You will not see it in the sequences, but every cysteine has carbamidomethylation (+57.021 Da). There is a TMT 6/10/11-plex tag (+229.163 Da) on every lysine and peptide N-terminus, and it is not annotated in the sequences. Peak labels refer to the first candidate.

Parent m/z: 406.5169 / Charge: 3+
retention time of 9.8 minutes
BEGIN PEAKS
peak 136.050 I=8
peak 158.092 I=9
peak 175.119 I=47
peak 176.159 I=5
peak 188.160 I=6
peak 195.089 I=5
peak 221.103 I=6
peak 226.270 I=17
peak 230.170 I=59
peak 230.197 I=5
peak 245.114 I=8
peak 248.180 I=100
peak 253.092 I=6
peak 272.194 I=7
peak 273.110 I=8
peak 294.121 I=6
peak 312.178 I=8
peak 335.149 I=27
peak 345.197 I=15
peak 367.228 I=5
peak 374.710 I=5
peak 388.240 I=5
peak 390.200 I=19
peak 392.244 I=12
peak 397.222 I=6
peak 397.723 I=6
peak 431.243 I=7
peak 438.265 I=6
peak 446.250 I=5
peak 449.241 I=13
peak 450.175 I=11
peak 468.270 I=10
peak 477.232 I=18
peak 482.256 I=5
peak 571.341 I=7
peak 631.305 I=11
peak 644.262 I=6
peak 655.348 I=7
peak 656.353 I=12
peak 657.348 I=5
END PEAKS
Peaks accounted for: 175.119 y1, 335.149 y2, 450.175 y3, 294.121 y4(2+), 644.262 y5, 390.200 b1, 477.232 b2, 631.305 b4, 158.092 y1-NH3, 449.241 a2, 230.170 cleaved tag
Peptide: CSPGHDCR
Match probability: 99%
Mods: only the fixed ones | Monoisotopic mass: 1216.5280 Da | Share of listed intensity explained: 43% | Bond coverage: 7 of 7 | Organism: Homo sapiens | Precursor neutral mass: 1216.529 Da | Order taken from the database: none

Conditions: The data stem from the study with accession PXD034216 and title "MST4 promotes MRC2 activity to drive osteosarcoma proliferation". The sample was obtained from Homo sapiens. Experimental condition: strain: SaOS-2; material: osteosarcoma cells; tmt mix: MST4 overexpression and empty vector control, three replicates each. Proteins were cut into peptides with trypsin. How were the spectra acquired? On Orbitrap Fusion, using HCD.